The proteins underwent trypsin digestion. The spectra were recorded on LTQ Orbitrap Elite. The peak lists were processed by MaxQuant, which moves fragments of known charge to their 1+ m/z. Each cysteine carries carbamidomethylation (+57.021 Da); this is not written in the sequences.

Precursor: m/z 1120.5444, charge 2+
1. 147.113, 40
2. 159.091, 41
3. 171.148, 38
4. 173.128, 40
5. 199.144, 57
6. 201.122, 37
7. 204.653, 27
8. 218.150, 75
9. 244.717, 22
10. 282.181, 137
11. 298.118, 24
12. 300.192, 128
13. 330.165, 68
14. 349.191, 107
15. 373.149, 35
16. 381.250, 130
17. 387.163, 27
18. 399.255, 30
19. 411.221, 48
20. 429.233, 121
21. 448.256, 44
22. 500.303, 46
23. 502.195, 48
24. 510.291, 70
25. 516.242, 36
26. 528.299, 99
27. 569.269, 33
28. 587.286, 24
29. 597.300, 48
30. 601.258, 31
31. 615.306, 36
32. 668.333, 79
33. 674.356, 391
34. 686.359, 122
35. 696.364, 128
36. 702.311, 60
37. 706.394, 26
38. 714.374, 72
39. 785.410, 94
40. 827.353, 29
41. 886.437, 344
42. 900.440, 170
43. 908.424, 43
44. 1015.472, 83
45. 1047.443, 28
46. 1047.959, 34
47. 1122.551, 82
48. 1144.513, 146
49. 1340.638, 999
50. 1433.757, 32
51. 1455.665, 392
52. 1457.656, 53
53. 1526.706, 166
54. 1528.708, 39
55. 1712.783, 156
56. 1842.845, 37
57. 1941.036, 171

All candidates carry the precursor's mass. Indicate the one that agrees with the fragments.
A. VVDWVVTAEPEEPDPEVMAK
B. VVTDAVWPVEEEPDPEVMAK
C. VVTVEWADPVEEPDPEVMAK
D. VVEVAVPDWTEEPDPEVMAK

Choice C, VVTVEWADPVEEPDPEVMAK. The number of matched b and y ions is 9 for A, 10 for B, 19 for C and 9 for D.

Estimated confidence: confident
Assignments:
147.113: y(1)
159.091: imm. W
171.148: a(2)
199.144: b(2)
201.122: y(2)-NH3
218.150: y(2)
282.181: b(3)-H2O
300.192: b(3)
330.165: TVE internal
349.191: y(3)
373.149: WAD internal
381.250: b(4)-H2O
387.163: EWA internal
399.255: b(4)
429.233: VTVE internal
448.256: y(4)
502.195: EWAD internal
510.291: b(5)-H2O
516.242: TVEW internal
528.299: b(5)
674.356: y(6)
696.364: b(6)-H2O
714.374: b(6)
785.410: b(7)
886.437: y(8)
900.440: b(8)
1015.472: y(9)
1144.513: y(10)
1340.638: y(12)
1455.665: y(13)
1526.706: y(14)
1712.783: y(15)